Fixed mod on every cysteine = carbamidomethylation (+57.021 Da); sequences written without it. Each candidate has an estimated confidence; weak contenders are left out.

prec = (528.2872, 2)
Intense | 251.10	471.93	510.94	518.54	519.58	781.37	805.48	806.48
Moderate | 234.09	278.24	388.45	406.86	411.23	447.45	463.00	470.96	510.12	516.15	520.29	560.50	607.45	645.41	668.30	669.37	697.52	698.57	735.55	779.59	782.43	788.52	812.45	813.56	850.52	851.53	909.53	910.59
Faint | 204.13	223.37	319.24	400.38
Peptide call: LHCQELKK
Reliability: 0.99
Formula: C45H78N14O13S | Mass error: +0.5 ppm | Matched intensity: 43% | Bond coverage: 6 of 7 | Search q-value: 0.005 | From protein: Guanine nucleotide-binding protein-like 3 (Gnl3, Q8CI11) | Residues: 127-134 | Protein's organism: Mus musculus | Residues whose order the peaks leave open: Q4-E5
Assignments: [(471.93, "y7^2"), (805.48, "y6"), (251.10, "b2"), (806.48, "y6 M+1"), (781.37, "b6"), (463.00, "y7-H2O^2"), (909.53, "b7"), (388.45, "y3"), (668.30, "b5"), (782.43, "b6 M+1"), (645.41, "y5"), (411.23, "b3"), (910.59, "b7 M+1"), (788.52, "y6-NH3"), (669.37, "b5 M+1")]

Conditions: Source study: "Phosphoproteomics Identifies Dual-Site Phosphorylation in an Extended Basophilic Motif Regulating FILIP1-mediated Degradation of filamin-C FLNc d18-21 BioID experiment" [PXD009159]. Species of origin: Mus musculus. Triple SILAC C2 myotubes with electrical pulse stimulation for 4 h, 50 µM biotin for 24 h, lysates mixed 1:1:1, streptavidin bead capture, on-bead trypsin digestion, nano-RPLC C18 on LTQ Orbitrap Elite with CID. The protein sample was treated with trypsin for digestion. The instrument in this experiment was LTQ Orbitrap Elite. Low-resolution MS/MS; allow 0.5 m/z on fragment masses.